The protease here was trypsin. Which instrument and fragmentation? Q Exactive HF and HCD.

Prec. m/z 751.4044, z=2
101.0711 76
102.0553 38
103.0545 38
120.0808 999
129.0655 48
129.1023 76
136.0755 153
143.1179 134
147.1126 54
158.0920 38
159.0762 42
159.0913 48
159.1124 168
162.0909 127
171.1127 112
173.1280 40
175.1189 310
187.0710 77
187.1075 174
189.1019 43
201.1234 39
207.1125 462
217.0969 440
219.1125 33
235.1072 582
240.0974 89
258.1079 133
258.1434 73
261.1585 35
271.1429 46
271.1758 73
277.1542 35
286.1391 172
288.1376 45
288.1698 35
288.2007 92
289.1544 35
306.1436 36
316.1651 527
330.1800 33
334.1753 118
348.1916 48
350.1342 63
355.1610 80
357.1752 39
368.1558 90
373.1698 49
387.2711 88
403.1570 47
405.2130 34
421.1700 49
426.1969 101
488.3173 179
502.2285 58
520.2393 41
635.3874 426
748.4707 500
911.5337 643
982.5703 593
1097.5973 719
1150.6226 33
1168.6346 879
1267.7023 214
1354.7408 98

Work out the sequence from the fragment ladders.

The precursor m/z of 751.4044 at charge 2+ translates to a neutral mass of 1500.794 Da.

y fragments, read from the C-terminus, starting with one water and one proton (19.018):
y1 175.1189: +156.1011 = R
y2 288.2007: +113.0818 = L/I
y3 387.2711: +99.0704 = V
y4 488.3173: +101.0462 = T
y5 635.3874: +147.0701 = F
y6 748.4707: +113.0833 = L/I
y7 911.5337: +163.0630 = Y
y8 982.5703: +71.0366 = A
y9 1097.5973: +115.0270 = D
y10 1168.6346: +71.0373 = A
y11 1267.7023: +99.0677 = V
y12 1354.7408: +87.0385 = S
Delta mass, final y ion to intact peptide (MH+): 147.06 = F

The b series goes from the N-terminus, and its starting value is a proton (1.007):
b2 235.1072: +234.0999 = a gap consistent with A + Y, or F + S, or H + P
b3 334.1753: +99.0681 = V
b4 405.2130: +71.0377 = A
b5 520.2393: +115.0263 = D

The peptide comes out as FSVADAYLFTVLR, calculated mass 1500.798 Da. The masses do not tell L from I, so that choice is not read from the ladders.

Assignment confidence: 0.99
Assignments: y(1) +R = 175.1189, y(2) +L = 288.2007, y(3) +V = 387.2711, y(4) +T = 488.3173, y(5) +F = 635.3874, y(6) +L = 748.4707, y(7) +Y = 911.5337, y(8) +A = 982.5703, y(9) +D = 1097.5973, y(10) +A = 1168.6346, y(11) +V = 1267.7023, y(12) +S = 1354.7408, b(2) +FS = 235.1072, b(3) +V = 334.1753, b(4) +A = 405.2130, b(5) +D = 520.2393, y(1)-NH3 = 158.0920, y(2)-NH3 = 271.1758, y(10)-H2O = 1150.6226, b(2)-H2O = 217.0969, b(3)-H2O = 316.1651, b(5)-H2O = 502.2285, a(2) = 207.1125, internal VA-CO = 143.1179, internal AD-CO = 159.0762, internal SV-CO = 159.1124, internal VA = 171.1127, internal TV-CO = 173.1280, internal AD = 187.0710, internal SV = 187.1075, internal TV = 201.1234, internal ADA = 258.1079, internal SVA = 258.1434, internal LF = 261.1585, internal YL = 277.1542, internal VAD = 286.1391, internal AYL = 348.1916, internal DAY = 350.1342, internal VADA = 357.1752, internal SVAD = 373.1698, internal ADAY = 421.1700, immonium F = 120.0808, immonium Y = 136.0755